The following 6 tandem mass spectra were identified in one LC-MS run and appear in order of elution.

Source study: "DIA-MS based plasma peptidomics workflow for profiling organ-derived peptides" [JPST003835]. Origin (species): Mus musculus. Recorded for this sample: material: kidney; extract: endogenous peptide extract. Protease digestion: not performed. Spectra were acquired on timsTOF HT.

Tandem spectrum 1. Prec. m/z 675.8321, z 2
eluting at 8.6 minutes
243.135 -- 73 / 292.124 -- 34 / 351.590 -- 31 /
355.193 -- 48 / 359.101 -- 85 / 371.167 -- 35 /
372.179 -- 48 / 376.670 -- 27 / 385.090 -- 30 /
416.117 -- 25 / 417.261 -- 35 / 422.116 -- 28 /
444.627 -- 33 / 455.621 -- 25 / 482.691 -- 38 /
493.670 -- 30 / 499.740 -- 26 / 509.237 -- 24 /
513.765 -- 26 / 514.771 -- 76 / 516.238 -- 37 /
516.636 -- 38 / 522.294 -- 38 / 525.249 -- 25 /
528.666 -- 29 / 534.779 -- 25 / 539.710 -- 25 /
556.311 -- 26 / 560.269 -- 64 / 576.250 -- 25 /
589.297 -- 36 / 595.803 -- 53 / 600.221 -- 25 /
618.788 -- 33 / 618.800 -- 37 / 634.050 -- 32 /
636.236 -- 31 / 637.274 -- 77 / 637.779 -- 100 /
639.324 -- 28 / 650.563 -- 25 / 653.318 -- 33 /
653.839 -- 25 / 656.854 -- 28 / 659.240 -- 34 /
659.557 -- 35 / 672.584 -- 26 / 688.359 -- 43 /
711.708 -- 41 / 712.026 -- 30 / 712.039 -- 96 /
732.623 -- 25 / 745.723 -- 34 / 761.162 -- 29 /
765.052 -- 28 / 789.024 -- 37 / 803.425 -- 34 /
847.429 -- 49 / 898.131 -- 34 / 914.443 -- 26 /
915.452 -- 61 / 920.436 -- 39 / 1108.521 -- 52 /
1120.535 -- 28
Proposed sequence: LEEYQKEQAVN
Chance of being right: 90%
Elemental formula: C58H91N15O22
Monoisotopic mass: 1349.6463 Da
Matched intensity: 15%
Protein: Small integral membrane protein 20 (Smim20, D3Z7Q2)
Assignments: b2 = 243.14 | b3 = 372.18 | b8-NH3²⁺ = 516.24 | y5 = 560.27 | y6 = 688.36 | b7 = 920.44 | y9 = 1108.52

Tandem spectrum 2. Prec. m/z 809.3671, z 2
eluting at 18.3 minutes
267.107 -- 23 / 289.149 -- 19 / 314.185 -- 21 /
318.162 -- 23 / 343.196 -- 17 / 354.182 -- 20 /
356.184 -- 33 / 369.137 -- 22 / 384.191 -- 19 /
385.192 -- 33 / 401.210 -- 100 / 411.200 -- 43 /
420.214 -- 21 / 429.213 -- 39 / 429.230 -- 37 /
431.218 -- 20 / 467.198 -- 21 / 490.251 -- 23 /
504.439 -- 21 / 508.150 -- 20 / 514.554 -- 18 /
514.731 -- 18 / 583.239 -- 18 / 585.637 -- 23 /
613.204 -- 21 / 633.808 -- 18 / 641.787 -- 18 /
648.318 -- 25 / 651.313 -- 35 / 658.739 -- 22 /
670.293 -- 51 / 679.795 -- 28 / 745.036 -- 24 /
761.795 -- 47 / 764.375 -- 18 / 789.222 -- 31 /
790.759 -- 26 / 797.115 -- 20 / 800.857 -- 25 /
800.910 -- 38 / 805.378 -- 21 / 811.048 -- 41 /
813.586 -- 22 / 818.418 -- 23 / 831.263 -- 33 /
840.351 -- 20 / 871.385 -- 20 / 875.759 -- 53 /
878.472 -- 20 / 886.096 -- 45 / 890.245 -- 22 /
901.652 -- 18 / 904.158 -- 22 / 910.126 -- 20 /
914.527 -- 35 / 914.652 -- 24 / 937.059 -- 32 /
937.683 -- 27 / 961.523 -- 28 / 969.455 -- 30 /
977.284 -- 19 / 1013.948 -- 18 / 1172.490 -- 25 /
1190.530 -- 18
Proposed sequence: ASGGGVPTDEEQATGLE
Chance of being right: 90%
Elemental formula: C65H104N18O30
Monoisotopic mass: 1616.7166 Da
Matched intensity: 17%
Assignments: y3 = 318.16 | y4-H2O = 401.21 | b6-H2O = 411.20 | b6 = 429.21 | y5 = 490.25 | parent-NH3²⁺ = 800.86 | b10 = 871.39 | y11-NH3 = 1172.49

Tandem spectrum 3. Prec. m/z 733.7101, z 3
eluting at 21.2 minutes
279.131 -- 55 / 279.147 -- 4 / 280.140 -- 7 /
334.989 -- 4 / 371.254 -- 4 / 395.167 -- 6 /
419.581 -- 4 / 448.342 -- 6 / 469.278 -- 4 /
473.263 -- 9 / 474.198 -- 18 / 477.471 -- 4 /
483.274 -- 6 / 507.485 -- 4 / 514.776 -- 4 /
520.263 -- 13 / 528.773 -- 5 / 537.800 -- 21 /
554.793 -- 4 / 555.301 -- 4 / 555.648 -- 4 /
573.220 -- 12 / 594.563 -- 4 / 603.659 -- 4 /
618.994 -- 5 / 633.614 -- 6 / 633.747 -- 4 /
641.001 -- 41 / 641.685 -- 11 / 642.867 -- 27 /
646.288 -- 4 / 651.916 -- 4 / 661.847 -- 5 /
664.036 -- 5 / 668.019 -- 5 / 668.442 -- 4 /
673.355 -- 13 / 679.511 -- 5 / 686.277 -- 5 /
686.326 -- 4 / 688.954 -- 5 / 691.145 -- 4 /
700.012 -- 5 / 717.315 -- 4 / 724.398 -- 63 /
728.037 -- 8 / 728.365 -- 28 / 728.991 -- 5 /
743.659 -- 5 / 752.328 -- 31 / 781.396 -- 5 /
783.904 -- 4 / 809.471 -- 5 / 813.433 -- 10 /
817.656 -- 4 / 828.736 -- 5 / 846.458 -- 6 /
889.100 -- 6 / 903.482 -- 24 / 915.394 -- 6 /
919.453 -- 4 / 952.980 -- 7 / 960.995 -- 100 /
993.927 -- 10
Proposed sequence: GKRVPRDAGHPLYPFNDPY
Chance of being right: 90%
Elemental formula: C101H147N29O27
Monoisotopic mass: 2198.1021 Da
Matched intensity: 52%
Protein: Aldo-keto reductase family 1 member A1 (Akr1a1, Q9JII6)
Assignments: y2 = 279.13 | b9²⁺ = 469.28 | int(PFND) = 474.20 | b10²⁺ = 537.80 | b12²⁺ = 642.87 | b13²⁺ = 724.40 | parent-NH3³⁺ = 728.04 | y6 = 752.33 | b7 = 809.47 | b15²⁺ = 846.46 | b16²⁺ = 903.48 | y7 = 915.39 | b17²⁺ = 961.00

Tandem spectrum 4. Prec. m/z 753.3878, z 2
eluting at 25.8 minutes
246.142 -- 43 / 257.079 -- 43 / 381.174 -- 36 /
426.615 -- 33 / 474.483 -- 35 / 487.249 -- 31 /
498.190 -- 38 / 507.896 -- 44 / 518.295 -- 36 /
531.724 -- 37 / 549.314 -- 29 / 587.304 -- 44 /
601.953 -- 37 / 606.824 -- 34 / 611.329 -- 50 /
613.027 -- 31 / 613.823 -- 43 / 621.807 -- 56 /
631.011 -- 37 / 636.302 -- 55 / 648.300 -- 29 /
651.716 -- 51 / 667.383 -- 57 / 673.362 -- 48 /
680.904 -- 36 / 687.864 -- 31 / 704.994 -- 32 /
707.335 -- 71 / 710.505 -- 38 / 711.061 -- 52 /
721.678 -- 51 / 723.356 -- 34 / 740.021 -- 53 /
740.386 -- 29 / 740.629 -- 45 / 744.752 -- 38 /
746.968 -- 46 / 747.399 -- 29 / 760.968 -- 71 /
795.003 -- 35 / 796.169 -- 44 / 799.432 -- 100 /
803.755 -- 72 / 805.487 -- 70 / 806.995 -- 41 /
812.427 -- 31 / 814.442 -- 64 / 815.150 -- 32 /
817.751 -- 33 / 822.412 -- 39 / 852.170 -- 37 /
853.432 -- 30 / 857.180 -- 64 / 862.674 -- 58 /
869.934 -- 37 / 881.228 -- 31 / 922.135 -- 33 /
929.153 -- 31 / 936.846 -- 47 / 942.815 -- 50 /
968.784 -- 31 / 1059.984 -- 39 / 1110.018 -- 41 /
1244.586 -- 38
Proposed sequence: SGKTDFAPQLQSLN
Chance of being right: 90%
Elemental formula: C65H104N18O23
Monoisotopic mass: 1504.7522 Da
Matched intensity: 14%
Protein: Serine hydrolase BPHL (Bphl, Q8R164)
Assignments: y2 = 246.14 | b11²⁺ = 587.30 | b12-H2O²⁺ = 621.81 | b6 = 636.30 | b7 = 707.34 | y7 = 799.43 | y8-NH3 = 853.43

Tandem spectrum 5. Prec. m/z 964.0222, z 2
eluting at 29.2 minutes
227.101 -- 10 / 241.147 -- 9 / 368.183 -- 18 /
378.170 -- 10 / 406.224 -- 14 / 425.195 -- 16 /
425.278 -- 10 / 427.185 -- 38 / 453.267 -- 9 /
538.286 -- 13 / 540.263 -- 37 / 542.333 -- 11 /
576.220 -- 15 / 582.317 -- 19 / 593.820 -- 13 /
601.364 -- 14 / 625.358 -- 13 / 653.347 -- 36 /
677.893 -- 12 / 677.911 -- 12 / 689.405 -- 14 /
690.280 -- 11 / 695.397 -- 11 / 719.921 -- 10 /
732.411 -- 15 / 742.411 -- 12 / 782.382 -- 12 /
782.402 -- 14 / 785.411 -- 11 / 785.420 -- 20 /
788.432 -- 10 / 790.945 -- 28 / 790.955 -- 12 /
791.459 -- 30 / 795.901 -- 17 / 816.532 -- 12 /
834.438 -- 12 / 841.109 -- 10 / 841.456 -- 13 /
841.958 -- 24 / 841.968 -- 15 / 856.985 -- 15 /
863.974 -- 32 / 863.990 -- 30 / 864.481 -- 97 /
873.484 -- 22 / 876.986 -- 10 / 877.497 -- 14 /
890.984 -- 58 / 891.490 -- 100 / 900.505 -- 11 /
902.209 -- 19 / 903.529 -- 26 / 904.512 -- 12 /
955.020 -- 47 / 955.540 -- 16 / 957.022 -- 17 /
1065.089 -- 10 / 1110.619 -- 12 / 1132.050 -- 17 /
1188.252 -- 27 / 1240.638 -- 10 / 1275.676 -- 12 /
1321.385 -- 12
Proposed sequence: AEPEILELESKSNKIVQ
Chance of being right: 99%
Elemental formula: C84H143N21O30
Monoisotopic mass: 1926.0310 Da
Matched intensity: 39%
Protein: A-kinase anchor protein 12 (Akap12, Q9WTQ5)
Assignments: b4 = 427.19 | b5 = 540.26 | int(PEILE) = 582.32 | y5 = 601.36 | a6 = 625.36 | b6 = 653.35 | int(PEILEL) = 695.40 | y13-NH3²⁺ = 742.41 | b7 = 782.40 | b15²⁺ = 841.46 | b15²⁺ isotope = 841.96 | y15²⁺ = 863.99 | b16²⁺ = 890.98 | b16²⁺ isotope = 891.49 | y8 = 903.53 | parent-H2O²⁺ = 955.02

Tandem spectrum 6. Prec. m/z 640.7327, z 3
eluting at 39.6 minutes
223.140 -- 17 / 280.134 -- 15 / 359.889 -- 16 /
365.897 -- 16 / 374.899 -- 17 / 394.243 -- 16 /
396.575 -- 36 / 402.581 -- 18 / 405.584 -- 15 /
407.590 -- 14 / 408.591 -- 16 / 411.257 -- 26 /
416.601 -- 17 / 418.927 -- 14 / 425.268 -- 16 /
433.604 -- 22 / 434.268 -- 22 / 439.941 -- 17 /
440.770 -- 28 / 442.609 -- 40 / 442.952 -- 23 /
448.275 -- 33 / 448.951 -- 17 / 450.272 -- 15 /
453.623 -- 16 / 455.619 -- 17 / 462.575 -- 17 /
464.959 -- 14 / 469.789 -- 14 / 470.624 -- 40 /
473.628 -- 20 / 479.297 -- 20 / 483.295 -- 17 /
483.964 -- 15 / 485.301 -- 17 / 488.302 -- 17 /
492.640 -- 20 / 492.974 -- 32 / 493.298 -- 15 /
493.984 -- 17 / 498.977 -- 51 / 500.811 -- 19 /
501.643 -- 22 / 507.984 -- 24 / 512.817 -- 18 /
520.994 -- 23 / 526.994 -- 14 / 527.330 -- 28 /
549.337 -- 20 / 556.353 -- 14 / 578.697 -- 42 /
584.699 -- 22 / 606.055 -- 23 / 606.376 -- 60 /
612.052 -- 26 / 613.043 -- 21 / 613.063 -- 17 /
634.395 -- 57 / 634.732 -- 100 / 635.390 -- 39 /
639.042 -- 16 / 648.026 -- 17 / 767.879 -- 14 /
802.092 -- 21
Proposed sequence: RRHRHRIVRPALKGPA
Chance of being right: 90%
Elemental formula: C83H146N36O17
Monoisotopic mass: 1919.1667 Da
Matched intensity: 18%
Protein: Immunoglobulin superfamily member 10 (Igsf10, Q3V1M1)
Assignments: b3 = 450.27 | y5 = 485.30 | y6 = 556.35 | b4 = 606.38 | b9²⁺ = 634.40 | parent-H2O³⁺ = 634.73